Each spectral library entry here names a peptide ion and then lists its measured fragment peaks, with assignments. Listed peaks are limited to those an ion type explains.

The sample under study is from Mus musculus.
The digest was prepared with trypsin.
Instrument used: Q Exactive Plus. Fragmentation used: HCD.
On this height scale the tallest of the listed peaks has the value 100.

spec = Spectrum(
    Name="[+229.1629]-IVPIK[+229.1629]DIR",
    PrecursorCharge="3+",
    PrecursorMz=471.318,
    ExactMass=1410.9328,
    mz=np.array([112.0872, 158.0923, 175.1189, 230.1701, 271.1762, 288.2027, 315.2592, 343.2540, 442.3226, 473.2910, 485.8164, 505.3618, 535.3501, 562.8756, 568.4014, 683.4281, 970.6226]),
    abundance=np.array([1.7, 4.9, 26.3, 28.2, 8.4, 100.0, 9.9, 20.2, 20.1, 3.4, 4.3, 3.8, 2.0, 62.3, 1.4, 14.3, 4.5]),
    ann=["imm R-NH3", "y1-NH3", "y1", "intact tag", "y2-NH3", "y2", "a1", "b1", "b2", "int. K[+229.1629]D", "y6 2+", "b5 2+", "y7 2+", "b6 2+", "int. PIK[+229.1629]", "int. PIK[+229.1629]D", "y6"]
)
Probability correct: 0.99

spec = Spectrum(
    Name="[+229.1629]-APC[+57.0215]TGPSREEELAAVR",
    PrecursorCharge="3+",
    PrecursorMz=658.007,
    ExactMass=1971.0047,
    mz=np.array([158.0920, 175.1185, 230.1696, 273.2115, 301.2065, 529.3445, 716.3588, 722.3376, 778.8785, 814.3985, 836.4092, 849.9171, 916.4716]),
    abundance=np.array([19.9, 100.0, 83.5, 21.7, 37.1, 11.8, 12.7, 20.3, 13.5, 17.9, 24.7, 20.6, 9.5]),
    ann=["y1-NH3", "y1", "intact tag", "a1", "b1", "y5", "b5", "b11 2+", "b12 2+", "b13 2+", "y15 2+", "b14 2+", "y8"]
)
Probability correct: 0.99

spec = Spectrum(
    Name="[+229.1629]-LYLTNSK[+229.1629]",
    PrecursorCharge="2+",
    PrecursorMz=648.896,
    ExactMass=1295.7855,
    mz=np.array([136.0753, 230.1694, 315.2583, 343.2531, 376.2744, 463.3061, 478.3220, 506.3159, 577.3492, 591.4050, 619.3996, 640.3896, 678.3959, 720.4458, 791.4788, 834.4883, 921.5189, 954.5417]),
    abundance=np.array([7.9, 100.0, 20.9, 33.6, 12.4, 9.4, 4.7, 23.5, 9.8, 3.4, 10.5, 4.0, 16.1, 5.4, 10.4, 4.1, 3.1, 15.2]),
    ann=["imm Y", "intact tag", "a1", "b1", "y1", "y2", "a2", "b2", "y3", "a3", "b3", "parent-NH3 2+", "y4", "b4", "y5", "b5", "b6", "y6"]
)
Probability correct: 0.99

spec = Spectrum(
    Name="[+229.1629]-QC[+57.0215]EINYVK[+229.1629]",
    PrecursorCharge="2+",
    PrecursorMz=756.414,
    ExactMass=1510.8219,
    mz=np.array([136.0750, 230.1689, 290.0788, 330.2318, 358.2266, 376.2735, 403.1620, 475.3415, 490.2618, 518.2566, 619.3033, 638.4037, 647.2982, 732.3865, 735.4195, 747.9021, 752.4457, 760.3807, 846.4291, 865.5295, 874.4232, 994.5743, 1009.4889, 1037.4857, 1136.5531, 1154.5983]),
    abundance=np.array([8.5, 100.0, 6.5, 19.3, 36.2, 56.6, 3.7, 20.7, 8.2, 14.4, 17.0, 14.8, 40.6, 7.6, 2.9, 13.8, 20.3, 16.9, 3.3, 8.8, 30.8, 4.3, 8.0, 19.2, 10.8, 10.7]),
    ann=["imm Y", "intact tag", "int. C[+57.0215]E", "a1", "b1", "y1", "int. C[+57.0215]EI", "y2", "a2", "b2", "a3", "y3", "b3", "a4", "y4-NH3", "parent-NH3 2+", "y4", "b4", "a5", "y5", "b5", "y6", "a6", "b6", "b7", "y7"]
)
Probability correct: 0.99

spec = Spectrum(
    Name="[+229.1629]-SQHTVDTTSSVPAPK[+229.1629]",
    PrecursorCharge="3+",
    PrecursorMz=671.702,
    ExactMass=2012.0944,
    mz=np.array([110.0713, 141.1018, 169.0966, 230.1694, 237.1669, 291.6625, 333.1809, 342.1862, 376.2743, 382.7150, 391.7201, 440.2283, 445.2593, 449.2336, 473.3271, 490.7520, 499.7574, 541.2759, 544.3643, 550.2799, 582.3173, 584.7914, 641.4162, 683.3658, 782.4326, 897.4576]),
    abundance=np.array([5.4, 13.7, 12.1, 27.0, 12.1, 9.2, 23.5, 27.2, 14.5, 8.0, 7.4, 9.8, 9.8, 35.1, 100.0, 17.1, 8.5, 9.0, 8.4, 4.8, 9.4, 4.3, 51.2, 7.5, 6.6, 7.3]),
    ann=["imm H", "int. PA-CO", "int. PA", "intact tag", "y2 2+", "b3 2+", "b4-H2O 2+", "b4 2+", "y1", "b5-H2O 2+", "b5 2+", "b6-H2O 2+", "b2", "b6 2+", "y2", "b7-H2O 2+", "b7 2+", "b8-H2O 2+", "y3", "b8 2+", "b3", "b9-H2O 2+", "y4", "b4", "b5", "b6"]
)
Probability correct: 0.99